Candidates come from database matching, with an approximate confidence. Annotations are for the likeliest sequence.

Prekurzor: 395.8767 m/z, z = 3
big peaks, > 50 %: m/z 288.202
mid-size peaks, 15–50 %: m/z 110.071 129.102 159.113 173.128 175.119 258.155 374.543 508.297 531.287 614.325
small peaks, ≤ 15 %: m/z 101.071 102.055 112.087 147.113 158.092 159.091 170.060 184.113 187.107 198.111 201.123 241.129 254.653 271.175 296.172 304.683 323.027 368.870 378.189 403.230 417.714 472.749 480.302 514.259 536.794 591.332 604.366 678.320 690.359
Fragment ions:
288.202  y2
175.119  y1
258.155  b2
614.325  y5-CH4SO
531.287  y4
110.071  Imm-H
508.297  b4
374.543  precursor-CH4SO³⁺
241.129  b2-NH3
514.259  y4-NH3
403.230  y3
254.653  b4²⁺
101.071  Imm-Q
158.092  y1-NH3
480.302  a4
678.320  y5
198.111  b3²⁺
271.175  y2-NH3
112.087  Imm-R-NH3
378.189  b3-NH3
591.332  b5-CH4SO
First choice: TRHLM(ox)QDLR (very strong)
Mods: oxidation on M5
Calculated mass: 1184.6084 Da
Precursor error: -0.1 ppm
Explained intensity: 64%
Cleavages seen: 7 of 8
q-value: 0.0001
Protein: Ribosome biogenesis protein BRX1 homolog (BRIX1, Q8TDN6)
Taxon: Homo sapiens
Measured neutral mass: 1184.608 Da

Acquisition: The sample under study is from Homo sapiens. Proteins were digested with trypsin. For these measurements the instrument was Orbitrap Exploris 240 and fragmentation was done by HCD.